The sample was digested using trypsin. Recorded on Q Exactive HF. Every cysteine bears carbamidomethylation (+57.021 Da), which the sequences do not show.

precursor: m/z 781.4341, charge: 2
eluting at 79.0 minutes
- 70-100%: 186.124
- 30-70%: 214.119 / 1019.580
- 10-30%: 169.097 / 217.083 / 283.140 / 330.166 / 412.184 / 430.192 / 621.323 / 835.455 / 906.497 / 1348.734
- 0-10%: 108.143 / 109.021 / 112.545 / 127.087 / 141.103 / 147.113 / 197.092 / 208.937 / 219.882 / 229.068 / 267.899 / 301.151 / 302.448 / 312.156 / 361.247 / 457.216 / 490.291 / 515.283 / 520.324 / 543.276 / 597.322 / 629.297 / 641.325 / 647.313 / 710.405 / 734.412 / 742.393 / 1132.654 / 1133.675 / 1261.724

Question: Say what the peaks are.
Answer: 147.113 is y1, 361.247 is y3, 490.291 is y4, 621.323 is y5, 734.412 is y6, 835.455 is y7, 906.497 is y8, 1019.580 is y9, 1132.654 is y10, 1261.724 is y11, 1348.734 is y12, 214.119 is b2, 301.151 is b3, 430.192 is b4, 543.276 is b5, 197.092 is b2-17, 283.140 is b3-18, 412.184 is b4-18, 186.124 is a2, 515.283 is a5, 217.083 is SE internal, 312.156 is SEI-18 internal, 330.166 is SEI internal

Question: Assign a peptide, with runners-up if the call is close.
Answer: NVSEIIATIMETLK
Certainty: 90%

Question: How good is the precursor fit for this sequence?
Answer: Calculated m/z 781.4289 implies an error of +6.6 ppm.

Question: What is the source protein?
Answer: Probable gluconokinase (IDNK, Q5T6J7), residues 172 to 185.

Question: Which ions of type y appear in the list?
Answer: y1, y3, y4, y5, y6, y7, y8, y9, y10, y11 and y12.

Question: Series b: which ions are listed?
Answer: b2, b3, b4 and b5.